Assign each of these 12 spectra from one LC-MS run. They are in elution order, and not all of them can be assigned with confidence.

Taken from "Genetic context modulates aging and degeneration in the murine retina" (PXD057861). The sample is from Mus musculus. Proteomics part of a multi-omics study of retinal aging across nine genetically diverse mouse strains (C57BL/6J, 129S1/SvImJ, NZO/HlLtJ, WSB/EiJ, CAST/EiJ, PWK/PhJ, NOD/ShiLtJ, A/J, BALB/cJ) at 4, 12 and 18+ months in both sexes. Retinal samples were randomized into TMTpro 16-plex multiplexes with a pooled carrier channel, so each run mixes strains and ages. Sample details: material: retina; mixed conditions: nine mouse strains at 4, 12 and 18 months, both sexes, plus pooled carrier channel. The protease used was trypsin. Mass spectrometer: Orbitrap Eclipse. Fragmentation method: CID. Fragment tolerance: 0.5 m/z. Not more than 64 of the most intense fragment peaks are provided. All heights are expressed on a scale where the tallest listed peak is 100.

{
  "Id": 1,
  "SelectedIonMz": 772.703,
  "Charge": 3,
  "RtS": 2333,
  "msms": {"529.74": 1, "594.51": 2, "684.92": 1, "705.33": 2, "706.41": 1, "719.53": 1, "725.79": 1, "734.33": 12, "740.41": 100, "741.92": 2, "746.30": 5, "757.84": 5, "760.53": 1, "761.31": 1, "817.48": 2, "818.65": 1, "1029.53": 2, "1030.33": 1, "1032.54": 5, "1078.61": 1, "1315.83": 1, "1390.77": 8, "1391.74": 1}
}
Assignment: (+304.21)-AAEEARGS(+79.97)ETLGGGGGGAAGTR
P(correct): 50%
Alternatives: none close
Neutral mass: 2315.087 Da
Peak labels: 594.51 b(9)-H3PO4++, 705.33 b(4), 706.41 b(4) iso1, 740.41 prec-H3PO4+++, 757.84 y(18)-H3PO4++, 817.48 y(11), 818.65 y(11) iso1

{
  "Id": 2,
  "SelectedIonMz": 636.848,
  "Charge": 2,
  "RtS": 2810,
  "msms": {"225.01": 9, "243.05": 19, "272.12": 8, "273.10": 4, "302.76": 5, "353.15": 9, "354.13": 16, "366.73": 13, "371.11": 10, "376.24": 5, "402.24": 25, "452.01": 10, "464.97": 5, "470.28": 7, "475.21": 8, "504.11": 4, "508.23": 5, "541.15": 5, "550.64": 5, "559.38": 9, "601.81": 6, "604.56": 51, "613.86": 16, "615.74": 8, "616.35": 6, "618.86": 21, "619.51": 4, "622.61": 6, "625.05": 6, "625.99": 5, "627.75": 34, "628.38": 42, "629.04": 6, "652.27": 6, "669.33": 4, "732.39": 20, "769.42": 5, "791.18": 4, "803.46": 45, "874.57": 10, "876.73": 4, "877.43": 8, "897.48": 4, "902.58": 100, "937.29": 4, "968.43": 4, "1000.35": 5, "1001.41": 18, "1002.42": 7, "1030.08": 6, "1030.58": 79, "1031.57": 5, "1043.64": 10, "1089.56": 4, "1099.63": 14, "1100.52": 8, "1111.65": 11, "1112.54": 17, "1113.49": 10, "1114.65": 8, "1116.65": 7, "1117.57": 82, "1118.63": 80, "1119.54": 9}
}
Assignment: (+304.21)-GIEQAVQSH
P(correct): 99%
Alternatives: none close
Molecular formula: C48[13C]7H90N14[15N]2O18
Taxon: Mus musculus
Neutral mass: 1271.681 Da
Peak labels: 225.01 y(2)-H2O, 243.05 y(2), 353.15 y(3)-H2O, 354.13 y(3)-NH3, 371.11 y(3), 470.28 y(4), 475.21 b(2), 627.75 prec-H2O++, 652.27 y(6)-NH3, 669.33 y(6), 732.39 b(4), 803.46 b(5), 874.57 a(6), 902.58 b(6), 1030.58 b(7), 1031.57 b(7) iso1, 1089.56 a(8), 1099.63 b(8)-H2O, 1100.52 b(8)-H2O iso1, 1117.57 b(8)

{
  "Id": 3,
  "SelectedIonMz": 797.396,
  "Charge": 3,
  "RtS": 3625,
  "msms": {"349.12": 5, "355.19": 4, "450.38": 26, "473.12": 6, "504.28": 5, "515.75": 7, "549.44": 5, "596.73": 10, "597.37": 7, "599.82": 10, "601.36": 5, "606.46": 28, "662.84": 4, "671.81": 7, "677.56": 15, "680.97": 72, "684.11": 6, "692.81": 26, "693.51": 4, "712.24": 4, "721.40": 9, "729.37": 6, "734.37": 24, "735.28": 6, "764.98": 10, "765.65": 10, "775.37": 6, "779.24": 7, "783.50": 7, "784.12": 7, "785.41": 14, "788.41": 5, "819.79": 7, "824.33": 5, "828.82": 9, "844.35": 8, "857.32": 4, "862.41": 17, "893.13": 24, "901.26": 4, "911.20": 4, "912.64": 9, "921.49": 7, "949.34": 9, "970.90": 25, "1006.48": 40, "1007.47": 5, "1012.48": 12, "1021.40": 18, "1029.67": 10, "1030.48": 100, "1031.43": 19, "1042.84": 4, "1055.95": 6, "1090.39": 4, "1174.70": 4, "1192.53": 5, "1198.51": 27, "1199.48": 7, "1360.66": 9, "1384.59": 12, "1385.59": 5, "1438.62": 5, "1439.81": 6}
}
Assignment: (+304.21)-PAQQDGEPAWGSGAGAGVTSSR
P(correct): 99%
Alternatives: none close
Molecular formula: C94[13C]7H157N29[15N]2O36
Taxon: Mus musculus
Neutral mass: 2389.166 Da
Peak labels: 349.12 y(3), 450.38 y(4), 473.12 b(2), 549.44 y(5), 596.73 y(13)++, 599.82 b(9)++, 601.36 b(3), 606.46 y(6), 677.56 y(7), 680.97 y(15)++, 692.81 b(10)++, 721.40 b(11)++, 729.37 b(4), 734.37 y(8), 735.28 y(8) iso1, 764.98 b(12)++ or y(17)-H2O++, 788.41 y(9)-NH3, 828.82 b(14)++, 857.32 b(15)++, 862.41 y(10), 893.13 b(16)++, 901.26 b(6), 912.64 b(17)-H2O++, 921.49 b(17)++, 949.34 y(11), 970.90 b(18)++, 1006.48 y(12), 1007.47 y(12) iso1, 1012.48 b(7)-H2O or b(19)-H2O++, 1021.40 b(19)++, 1030.48 b(7), 1031.43 b(7) iso1, 1055.95 b(20)-H2O++, 1192.53 y(13), 1198.51 b(9), 1199.48 b(9) iso1, 1360.66 y(15), 1384.59 b(10), 1385.59 b(10) iso1

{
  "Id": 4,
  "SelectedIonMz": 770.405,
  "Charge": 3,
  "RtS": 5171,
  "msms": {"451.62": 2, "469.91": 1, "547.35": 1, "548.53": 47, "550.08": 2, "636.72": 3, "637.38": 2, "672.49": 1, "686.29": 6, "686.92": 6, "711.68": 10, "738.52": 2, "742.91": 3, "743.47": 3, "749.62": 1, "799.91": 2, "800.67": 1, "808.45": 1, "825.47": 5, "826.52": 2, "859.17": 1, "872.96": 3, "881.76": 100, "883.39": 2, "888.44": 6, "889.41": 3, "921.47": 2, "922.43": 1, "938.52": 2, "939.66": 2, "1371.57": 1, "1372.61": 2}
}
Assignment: (+304.21)-YYEQPDN(+0.98)GVLNYPK(+304.21)
P(correct): 98%
Alternatives: none close
Molecular formula: C94[13C]14H159N19[15N]4O32
Taxon: Mus musculus
Neutral mass: 2308.193 Da
Peak labels: 636.72 b(8)++, 686.29 b(9)++, 711.68 y(10)++ or y(3), 742.91 b(10)++, 825.47 y(4), 826.52 y(4) iso1, 881.76 b(12)++, 888.44 b(4), 889.41 b(4) iso1

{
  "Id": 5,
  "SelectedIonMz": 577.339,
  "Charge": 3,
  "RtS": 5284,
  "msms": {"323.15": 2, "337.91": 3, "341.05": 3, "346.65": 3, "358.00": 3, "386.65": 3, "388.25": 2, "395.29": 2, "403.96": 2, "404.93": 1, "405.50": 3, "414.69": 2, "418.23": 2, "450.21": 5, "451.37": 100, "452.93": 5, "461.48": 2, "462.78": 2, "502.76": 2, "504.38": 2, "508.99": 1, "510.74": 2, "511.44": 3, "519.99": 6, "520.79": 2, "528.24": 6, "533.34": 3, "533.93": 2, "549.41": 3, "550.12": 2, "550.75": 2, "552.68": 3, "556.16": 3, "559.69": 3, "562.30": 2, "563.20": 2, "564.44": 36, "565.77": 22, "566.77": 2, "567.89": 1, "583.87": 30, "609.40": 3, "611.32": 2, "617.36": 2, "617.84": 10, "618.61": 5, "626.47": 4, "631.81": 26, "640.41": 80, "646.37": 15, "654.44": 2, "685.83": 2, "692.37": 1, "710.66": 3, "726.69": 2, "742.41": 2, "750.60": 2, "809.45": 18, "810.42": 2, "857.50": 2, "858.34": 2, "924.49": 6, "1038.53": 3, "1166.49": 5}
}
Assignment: (+304.21)-LDLYDNQIK(+304.21)
P(correct): 99%
Alternatives: none close
Molecular formula: C66[13C]14H130N14[15N]4O23
Taxon: Mus musculus
Neutral mass: 1728.995 Da
Peak labels: 451.37 y(1), 461.48 y(5)++, 462.78 b(5)++, 533.34 b(2), 564.44 y(2), 583.87 b(7)++, 631.81 b(8)-H2O++ or b(8)-NH3++, 640.41 b(8)++, 646.37 b(3), 809.45 b(4), 810.42 b(4) iso1, 924.49 b(5), 1038.53 b(6), 1166.49 b(7)

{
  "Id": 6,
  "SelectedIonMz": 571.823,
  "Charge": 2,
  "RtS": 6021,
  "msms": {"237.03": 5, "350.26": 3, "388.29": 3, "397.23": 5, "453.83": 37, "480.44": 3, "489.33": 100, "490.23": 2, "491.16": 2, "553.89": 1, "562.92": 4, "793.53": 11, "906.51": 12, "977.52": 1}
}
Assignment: (+304.21)-NSSSIIAF
P(correct): 90%
Alternatives: none close
Molecular formula: C45[13C]7H84N10[15N]2O16
Neutral mass: 1141.631 Da
Peak labels: 237.03 y(2), 350.26 y(3), 489.33 b(2)-NH3, 490.23 b(2)-NH3 iso1, 562.92 prec-H2O++, 793.53 b(5), 906.51 b(6), 977.52 b(7)

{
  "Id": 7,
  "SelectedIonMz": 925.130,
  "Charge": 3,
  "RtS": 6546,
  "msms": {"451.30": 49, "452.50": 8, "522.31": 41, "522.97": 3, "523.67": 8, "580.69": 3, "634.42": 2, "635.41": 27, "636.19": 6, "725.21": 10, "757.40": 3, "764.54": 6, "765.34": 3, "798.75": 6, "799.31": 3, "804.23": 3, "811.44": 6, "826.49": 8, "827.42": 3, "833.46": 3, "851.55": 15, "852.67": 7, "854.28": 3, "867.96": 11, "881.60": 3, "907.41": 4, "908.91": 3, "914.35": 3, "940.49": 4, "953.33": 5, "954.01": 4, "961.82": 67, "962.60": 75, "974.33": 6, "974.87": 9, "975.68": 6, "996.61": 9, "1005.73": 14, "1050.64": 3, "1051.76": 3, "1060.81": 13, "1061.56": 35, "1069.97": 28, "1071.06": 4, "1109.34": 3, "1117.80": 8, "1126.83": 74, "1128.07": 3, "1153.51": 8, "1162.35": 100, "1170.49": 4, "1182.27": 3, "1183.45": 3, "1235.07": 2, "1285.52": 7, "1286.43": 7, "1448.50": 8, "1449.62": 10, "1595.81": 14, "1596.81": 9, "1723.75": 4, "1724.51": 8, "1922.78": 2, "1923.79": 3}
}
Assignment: (+304.21)-YDDIEETN(+0.98)YFQQASELAK(+304.21)
P(correct): 95%
Alternatives: none close
Molecular formula: C111[13C]14H187N23[15N]4O43
Taxon: Mus musculus
Neutral mass: 2772.368 Da
Peak labels: 451.30 y(1), 452.50 y(1) iso1, 522.31 y(2), 635.41 y(3), 725.21 b(9)++, 764.54 y(4), 811.44 b(4), 833.46 y(5)-H2O, 851.55 y(5), 852.67 y(5) iso1, 940.49 b(5), 961.82 b(13)++, 996.61 b(14)-H2O++, 1005.73 b(14)++, 1050.64 y(7), 1060.81 b(15)-H2O++, 1069.97 b(15)++, 1126.83 b(16)++, 1162.35 b(17)++, 1170.49 b(7), 1285.52 b(8), 1448.50 b(9), 1595.81 b(10), 1596.81 b(10) iso1, 1723.75 b(11), 1922.78 b(13), 1923.79 b(13) iso1

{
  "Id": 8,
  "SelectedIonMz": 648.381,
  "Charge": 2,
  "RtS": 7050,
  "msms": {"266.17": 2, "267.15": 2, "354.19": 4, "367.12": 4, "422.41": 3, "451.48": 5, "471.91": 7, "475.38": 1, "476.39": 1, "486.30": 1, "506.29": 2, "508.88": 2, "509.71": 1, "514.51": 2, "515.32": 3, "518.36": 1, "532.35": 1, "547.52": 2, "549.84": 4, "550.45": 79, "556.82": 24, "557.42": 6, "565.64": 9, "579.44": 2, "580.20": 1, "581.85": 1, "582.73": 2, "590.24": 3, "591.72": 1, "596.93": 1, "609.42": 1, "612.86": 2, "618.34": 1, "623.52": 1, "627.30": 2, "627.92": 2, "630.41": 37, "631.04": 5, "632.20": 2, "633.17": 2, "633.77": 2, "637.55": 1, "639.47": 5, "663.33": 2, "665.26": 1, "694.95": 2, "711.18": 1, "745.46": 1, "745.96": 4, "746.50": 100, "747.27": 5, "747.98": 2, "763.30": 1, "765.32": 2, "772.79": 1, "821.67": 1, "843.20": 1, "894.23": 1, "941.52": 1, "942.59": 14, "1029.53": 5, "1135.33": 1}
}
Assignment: (+304.21)-GLSAIPVSTF
P(correct): 99%
Alternatives: none close
Molecular formula: C54[13C]7H99N11[15N]2O17
Taxon: Mus musculus
Neutral mass: 1294.747 Da
Peak labels: 267.15 y(2), 354.19 y(3), 550.45 y(5), 639.47 prec-H2O++, 746.50 b(5), 942.59 b(7), 1029.53 b(8)

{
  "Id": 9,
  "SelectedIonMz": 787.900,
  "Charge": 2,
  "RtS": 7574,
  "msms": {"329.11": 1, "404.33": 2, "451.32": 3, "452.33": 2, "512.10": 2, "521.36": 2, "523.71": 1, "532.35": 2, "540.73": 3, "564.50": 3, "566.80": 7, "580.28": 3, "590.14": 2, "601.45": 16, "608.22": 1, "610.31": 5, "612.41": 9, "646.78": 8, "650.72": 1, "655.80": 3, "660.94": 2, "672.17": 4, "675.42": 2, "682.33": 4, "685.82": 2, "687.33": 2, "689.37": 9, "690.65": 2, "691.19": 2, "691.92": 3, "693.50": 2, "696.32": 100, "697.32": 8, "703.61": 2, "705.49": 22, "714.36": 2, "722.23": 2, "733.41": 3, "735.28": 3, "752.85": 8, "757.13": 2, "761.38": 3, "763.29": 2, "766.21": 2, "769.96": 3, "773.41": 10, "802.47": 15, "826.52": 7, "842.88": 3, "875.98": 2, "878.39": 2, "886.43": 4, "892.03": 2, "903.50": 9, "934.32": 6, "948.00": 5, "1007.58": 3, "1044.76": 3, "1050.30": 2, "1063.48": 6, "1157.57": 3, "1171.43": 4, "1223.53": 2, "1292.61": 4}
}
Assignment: (+304.21)-VDGLLTC(+57.02)C(+57.02)SVF
P(correct): 90%
Alternatives: none close
Molecular formula: C62[13C]7H112N14[15N]2O21S2
Taxon: Mus musculus
Neutral mass: 1573.785 Da
Peak labels: 404.33 b(1), 512.10 y(4), 672.17 y(5), 689.37 b(4), 773.41 y(6), 802.47 b(5), 886.43 y(7), 903.50 b(6), 1063.48 b(7), 1171.43 y(10), 1223.53 b(8), 1292.61 b(9)-H2O

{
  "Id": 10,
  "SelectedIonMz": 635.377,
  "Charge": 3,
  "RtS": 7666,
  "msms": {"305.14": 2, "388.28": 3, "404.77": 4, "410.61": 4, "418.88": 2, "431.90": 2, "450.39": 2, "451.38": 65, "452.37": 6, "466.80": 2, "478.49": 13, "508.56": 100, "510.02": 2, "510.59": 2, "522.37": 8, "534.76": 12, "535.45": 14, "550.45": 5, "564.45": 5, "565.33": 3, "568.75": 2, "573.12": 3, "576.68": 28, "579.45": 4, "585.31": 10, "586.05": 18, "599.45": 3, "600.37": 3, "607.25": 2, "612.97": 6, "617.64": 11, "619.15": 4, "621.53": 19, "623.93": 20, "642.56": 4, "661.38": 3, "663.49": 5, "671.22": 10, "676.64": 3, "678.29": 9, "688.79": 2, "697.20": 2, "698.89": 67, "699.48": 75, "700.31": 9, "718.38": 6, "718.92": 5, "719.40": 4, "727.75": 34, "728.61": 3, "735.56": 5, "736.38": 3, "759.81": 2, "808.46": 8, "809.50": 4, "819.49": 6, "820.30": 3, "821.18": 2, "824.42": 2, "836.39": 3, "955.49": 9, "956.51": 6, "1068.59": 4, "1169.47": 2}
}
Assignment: (+304.21)-NLEFFLTNLGK(+304.21)
P(correct): 99%
Alternatives: none close
Molecular formula: C77[13C]14H144N16[15N]4O23
Taxon: Mus musculus
Neutral mass: 1903.109 Da
Peak labels: 418.88 y(5)++, 451.38 y(1), 452.37 y(1) iso1, 478.49 b(5)++, 508.56 y(2), 534.76 b(6)++, 576.68 b(7)-H2O++, 585.31 b(7)++, 621.53 y(3), 642.56 b(8)++, 661.38 b(3), 678.29 y(9)-H2O++ or y(9)-NH3++, 698.89 b(9)++, 727.75 b(10)++, 735.56 y(4), 736.38 y(4) iso1, 808.46 b(4), 809.50 b(4) iso1, 955.49 b(5), 956.51 b(5) iso1, 1068.59 b(6)

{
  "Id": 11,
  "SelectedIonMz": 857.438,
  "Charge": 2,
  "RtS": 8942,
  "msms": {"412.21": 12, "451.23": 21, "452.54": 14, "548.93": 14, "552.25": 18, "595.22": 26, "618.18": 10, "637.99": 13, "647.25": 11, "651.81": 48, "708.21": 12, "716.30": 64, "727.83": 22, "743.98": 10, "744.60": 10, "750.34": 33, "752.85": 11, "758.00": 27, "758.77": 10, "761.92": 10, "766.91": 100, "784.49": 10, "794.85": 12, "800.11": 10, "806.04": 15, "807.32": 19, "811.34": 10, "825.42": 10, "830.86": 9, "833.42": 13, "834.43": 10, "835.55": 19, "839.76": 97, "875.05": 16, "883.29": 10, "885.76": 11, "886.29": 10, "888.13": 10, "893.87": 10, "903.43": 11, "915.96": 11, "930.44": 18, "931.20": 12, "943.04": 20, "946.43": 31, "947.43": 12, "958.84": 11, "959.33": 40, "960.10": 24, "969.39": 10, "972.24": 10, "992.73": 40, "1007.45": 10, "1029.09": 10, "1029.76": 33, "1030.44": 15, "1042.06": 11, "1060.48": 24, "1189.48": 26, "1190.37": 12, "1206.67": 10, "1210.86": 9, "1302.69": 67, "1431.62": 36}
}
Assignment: (+304.21)-LDNWLNELETY
P(correct): 90%
Alternatives: none close
Molecular formula: C72[13C]7H117N15[15N]2O25
Taxon: Mus musculus
Neutral mass: 1712.861 Da
Peak labels: 412.21 y(3), 647.25 b(3), 833.42 b(4), 946.43 b(5), 947.43 b(5) iso1, 1060.48 b(6), 1189.48 b(7), 1190.37 b(7) iso1, 1302.69 b(8), 1431.62 b(9)

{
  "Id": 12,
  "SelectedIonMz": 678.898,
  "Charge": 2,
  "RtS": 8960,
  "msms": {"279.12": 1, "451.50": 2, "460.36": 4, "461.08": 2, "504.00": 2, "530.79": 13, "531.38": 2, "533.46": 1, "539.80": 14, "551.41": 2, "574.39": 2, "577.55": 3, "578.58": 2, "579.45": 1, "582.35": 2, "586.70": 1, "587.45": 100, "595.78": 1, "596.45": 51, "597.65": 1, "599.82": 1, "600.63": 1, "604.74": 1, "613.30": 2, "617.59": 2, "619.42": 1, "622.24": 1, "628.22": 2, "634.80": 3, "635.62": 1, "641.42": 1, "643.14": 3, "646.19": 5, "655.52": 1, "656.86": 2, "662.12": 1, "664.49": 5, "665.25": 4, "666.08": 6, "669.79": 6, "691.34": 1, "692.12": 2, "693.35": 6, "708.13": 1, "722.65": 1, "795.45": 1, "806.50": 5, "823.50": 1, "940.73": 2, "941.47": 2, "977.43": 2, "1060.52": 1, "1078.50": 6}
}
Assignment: (+304.21)-FGAILGNTIF
P(correct): 70%
Alternatives: none close
Neutral mass: 1355.781 Da
Peak labels: 551.41 y(5), 664.49 y(6), 669.79 prec-H2O++, 693.35 b(4), 806.50 b(5), 1078.50 b(8)